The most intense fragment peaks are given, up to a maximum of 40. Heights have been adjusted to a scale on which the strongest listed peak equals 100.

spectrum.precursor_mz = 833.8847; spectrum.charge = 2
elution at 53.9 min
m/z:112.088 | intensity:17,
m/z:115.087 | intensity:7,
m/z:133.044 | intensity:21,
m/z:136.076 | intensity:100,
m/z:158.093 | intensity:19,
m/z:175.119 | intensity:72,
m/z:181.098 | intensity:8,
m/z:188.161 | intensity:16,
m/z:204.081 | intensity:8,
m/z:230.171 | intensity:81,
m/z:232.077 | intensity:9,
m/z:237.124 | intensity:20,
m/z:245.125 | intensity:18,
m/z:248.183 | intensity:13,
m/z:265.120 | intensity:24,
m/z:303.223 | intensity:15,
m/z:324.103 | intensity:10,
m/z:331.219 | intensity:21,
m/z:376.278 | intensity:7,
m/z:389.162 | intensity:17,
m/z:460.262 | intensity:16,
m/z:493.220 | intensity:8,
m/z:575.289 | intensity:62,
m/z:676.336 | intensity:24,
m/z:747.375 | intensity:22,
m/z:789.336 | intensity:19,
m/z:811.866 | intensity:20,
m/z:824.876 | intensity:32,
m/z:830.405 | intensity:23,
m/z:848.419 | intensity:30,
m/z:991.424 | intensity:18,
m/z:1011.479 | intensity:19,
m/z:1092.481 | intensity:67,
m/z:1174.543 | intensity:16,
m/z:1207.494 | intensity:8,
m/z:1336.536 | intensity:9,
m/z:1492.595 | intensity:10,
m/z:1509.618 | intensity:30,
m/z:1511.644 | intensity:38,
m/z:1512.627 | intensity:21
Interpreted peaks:
ion	m/z
R-NH3 immonium	112.088
Y immonium	136.076
y1-NH3	158.093
y1	175.119
intact tag	230.171
internal TY-CO	237.124
internal TY	265.120
a1	303.223
b1	331.219
b2	460.262
y4	493.220
b3	575.289
b4	676.336
b5	747.375
prec-H2O++	824.876
b6-H2O	830.405
b6	848.419
y8	991.424
b7	1011.479
y9	1092.481
b8	1174.543
y11	1336.536
Peptide candidates:
1. [+229.1629]-TEDTATYYCTNR - 99%
Modifications: a TMT 6/10/11-plex tag on the N-terminus; Formula: C67[13C]4H108N17[15N]O26S; Theoretical neutral mass: 1665.7507 Da; Error: +2.5 ppm; Share of listed intensity explained: 72%; Bond coverage: 9 of 11; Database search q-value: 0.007; From protein: IgH variable region (A0A291NGZ0); Measured neutral mass: 1665.755 Da

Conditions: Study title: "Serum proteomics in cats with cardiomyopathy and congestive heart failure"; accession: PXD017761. The sample comes from Felis catus. Recorded for this sample: material: serum. Proteolysis was carried out with trypsin. Instrument | Q Exactive.